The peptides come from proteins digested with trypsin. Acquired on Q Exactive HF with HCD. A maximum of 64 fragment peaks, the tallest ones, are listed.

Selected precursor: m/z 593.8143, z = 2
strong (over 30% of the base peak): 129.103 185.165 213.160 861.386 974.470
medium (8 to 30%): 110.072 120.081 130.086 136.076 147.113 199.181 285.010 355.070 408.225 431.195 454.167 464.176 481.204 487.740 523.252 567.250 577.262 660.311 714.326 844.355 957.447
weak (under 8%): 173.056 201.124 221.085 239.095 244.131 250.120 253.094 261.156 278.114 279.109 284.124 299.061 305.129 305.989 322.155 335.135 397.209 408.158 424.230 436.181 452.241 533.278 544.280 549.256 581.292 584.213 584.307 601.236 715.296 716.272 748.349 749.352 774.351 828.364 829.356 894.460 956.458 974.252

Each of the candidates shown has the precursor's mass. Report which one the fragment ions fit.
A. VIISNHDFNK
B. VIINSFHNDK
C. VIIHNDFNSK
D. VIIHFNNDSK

The peptide is VIISNHDFNK (A). Totals of matched b and y ions: 12 for A, 8 for B, 7 for C and 8 for D.

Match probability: 0.99
Annotated peaks: a(2) 185.165, y(8) 974.470, b(2) 213.160, y(1)-H2O 129.103, y(7) 861.386, y(1) 147.113, y(8)-NH3 957.447, y(5) 660.311, y(4) 523.252, int(SNHD) 454.167, y(7)++ 431.195, y(8)++ 487.740, immonium F 120.081, y(1)-NH3 130.086, immonium H 110.072, y(3) 408.225, y(7)-NH3 844.355, y(6) 774.351, int(HD) 253.094, y(8)-H2O 956.458, y(2) 261.156, y(9)++ 544.280, int(IS) 201.124, y(2)-NH3 244.131